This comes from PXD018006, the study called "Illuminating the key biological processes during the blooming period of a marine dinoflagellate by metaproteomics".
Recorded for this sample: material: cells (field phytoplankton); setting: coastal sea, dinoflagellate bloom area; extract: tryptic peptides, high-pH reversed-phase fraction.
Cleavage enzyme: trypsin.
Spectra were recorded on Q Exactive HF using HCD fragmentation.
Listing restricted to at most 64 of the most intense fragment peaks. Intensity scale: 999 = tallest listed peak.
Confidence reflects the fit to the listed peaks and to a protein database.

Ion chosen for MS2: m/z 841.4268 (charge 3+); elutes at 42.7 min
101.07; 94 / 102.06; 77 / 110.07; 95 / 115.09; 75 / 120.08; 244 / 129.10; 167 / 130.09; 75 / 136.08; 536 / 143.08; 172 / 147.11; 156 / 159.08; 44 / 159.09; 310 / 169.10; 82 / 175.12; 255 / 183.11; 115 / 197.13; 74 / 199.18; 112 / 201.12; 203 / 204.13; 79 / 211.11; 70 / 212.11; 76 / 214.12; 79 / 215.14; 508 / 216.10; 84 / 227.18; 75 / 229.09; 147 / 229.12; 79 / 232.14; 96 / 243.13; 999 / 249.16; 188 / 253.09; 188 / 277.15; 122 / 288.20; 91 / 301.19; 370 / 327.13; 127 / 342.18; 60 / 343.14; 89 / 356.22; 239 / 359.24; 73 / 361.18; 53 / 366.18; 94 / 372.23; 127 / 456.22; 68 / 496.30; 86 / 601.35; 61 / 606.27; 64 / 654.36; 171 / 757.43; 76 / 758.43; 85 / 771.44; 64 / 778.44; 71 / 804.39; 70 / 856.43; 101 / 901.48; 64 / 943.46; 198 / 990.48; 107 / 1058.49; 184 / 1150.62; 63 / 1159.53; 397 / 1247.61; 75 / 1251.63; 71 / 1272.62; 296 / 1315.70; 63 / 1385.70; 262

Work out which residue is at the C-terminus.
Arginine, i.e. R.

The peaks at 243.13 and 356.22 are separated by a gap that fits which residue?
Here the gap is 113.09, a match for leucine or isoleucine (L/I) with its residue mass of 113.08.

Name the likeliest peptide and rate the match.
LELYYNNNILLTDSSDSAHALR (90%)

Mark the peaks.
175.12 y1, 288.20 y2, 359.24 y3, 496.30 y4, 654.36 y6, 856.43 y8, 943.46 y9, 1058.49 y10, 1159.53 y11, 1272.62 y12, 1385.70 y13, 243.13 b2, 356.22 b3, 215.14 a2, 159.08 int. SA, 199.18 int. IL-CO, 227.18 int. IL, 229.09 int. NN, 249.16 int. LY-CO, 277.15 int. LY, 327.13 int. YY, 342.18 int. NNI, 343.14 int. NNN, 456.22 int. NNNI, 102.06 imm(E), 110.07 imm(H), 136.08 imm(Y)